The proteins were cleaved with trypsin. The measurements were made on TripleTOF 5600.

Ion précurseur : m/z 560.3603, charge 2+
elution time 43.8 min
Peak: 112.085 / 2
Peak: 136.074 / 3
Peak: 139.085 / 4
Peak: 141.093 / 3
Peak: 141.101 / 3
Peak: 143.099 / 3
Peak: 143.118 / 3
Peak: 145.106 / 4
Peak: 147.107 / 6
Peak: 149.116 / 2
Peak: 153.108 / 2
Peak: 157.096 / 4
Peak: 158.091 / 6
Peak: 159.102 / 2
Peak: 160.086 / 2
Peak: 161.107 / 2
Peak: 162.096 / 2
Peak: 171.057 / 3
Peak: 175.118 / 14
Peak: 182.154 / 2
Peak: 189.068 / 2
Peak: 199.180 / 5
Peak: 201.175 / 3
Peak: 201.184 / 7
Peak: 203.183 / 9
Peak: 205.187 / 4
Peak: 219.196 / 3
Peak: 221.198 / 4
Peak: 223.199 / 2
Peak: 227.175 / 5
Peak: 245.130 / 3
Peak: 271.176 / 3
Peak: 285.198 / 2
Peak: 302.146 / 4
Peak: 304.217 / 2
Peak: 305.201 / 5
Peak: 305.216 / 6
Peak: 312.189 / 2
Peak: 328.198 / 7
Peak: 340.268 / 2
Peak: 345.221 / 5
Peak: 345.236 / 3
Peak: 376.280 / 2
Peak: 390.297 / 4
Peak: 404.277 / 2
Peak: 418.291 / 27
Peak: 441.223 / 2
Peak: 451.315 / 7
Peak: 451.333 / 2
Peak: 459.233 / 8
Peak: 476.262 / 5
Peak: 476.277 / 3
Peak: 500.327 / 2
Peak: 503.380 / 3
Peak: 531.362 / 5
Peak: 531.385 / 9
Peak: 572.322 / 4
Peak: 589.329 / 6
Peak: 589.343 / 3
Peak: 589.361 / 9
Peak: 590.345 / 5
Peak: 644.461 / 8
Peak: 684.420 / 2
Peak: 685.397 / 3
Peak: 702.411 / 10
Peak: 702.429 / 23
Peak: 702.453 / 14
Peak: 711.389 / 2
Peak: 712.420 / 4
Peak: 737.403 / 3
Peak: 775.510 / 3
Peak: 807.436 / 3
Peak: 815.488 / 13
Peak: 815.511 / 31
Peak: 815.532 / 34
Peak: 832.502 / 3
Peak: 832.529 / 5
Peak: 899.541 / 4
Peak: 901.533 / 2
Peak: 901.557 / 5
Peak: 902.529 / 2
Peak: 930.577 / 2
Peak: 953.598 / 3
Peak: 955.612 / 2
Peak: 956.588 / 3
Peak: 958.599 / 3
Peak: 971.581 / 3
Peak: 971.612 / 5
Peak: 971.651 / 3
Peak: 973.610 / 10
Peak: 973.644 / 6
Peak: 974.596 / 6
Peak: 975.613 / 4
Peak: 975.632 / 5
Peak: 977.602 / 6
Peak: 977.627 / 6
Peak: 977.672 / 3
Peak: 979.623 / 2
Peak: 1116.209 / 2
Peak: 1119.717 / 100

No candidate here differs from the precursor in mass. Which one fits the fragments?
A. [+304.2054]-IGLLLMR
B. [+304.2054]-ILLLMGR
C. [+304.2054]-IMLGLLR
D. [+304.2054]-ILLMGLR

Best fit: D
Matches among the b and y ions: 3 for A, 7 for B, 4 for C and 10 for D.

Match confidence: 99%
Peak assignments: R-NH3 immonium (112.09), y1-NH3 (158.09), y1 (175.12), y2-NH3 (271.18), y3-NH3 (328.20), y3 (345.22), a1 (390.30), b1 (418.29), y4-NH3 (459.23), y4 (476.26), a2 (503.38), b2 (531.39), y5-NH3 (572.32), y5 (589.34), b3 (644.46), y6-NH3 (685.40), y6 (702.43), b4 (775.51), b5 (832.53), parent (1119.72)